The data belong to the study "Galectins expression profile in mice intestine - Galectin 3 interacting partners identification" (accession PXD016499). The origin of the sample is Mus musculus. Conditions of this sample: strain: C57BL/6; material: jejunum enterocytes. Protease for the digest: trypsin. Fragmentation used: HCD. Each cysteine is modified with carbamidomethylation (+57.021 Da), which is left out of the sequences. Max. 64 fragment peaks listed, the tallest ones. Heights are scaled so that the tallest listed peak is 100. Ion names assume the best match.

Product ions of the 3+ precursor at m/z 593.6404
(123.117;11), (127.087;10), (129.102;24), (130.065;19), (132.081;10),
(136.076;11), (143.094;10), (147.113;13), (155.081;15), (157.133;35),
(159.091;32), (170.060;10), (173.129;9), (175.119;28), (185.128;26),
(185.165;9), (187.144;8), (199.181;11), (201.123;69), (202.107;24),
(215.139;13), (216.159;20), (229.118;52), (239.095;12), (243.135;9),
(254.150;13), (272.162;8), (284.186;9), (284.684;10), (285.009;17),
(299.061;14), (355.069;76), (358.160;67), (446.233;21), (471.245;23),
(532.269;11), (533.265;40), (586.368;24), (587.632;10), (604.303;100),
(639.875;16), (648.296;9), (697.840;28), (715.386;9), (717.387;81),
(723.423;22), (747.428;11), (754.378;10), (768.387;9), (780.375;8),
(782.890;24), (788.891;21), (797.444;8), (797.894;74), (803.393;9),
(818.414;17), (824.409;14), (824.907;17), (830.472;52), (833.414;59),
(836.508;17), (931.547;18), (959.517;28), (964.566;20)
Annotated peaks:
| m/z | ion |
|---|---|
| 157.133 | a2 |
| 175.119 | y1 |
| 185.128 | b2 |
| 254.150 | b3-H2O |
| 272.162 | b3 |
| 532.269 | y14^3 |
| 587.632 | precursor-H2O^3 |
| 648.296 | y11^2 |
| 697.840 | y12^2 |
| 715.386 | y6 |
| 754.378 | y13^2 |
| 788.891 | y14-H2O^2 |
| 797.894 | y14^2 |
| 824.409 | y15-H2O^2 |
| 824.907 | y15-NH3^2 |
| 833.414 | y15^2 |
Call: LASIVEQVSVLQNQGR with a calcium ion in place of two protons (+37.947 Da); the site is not settled, probability 30%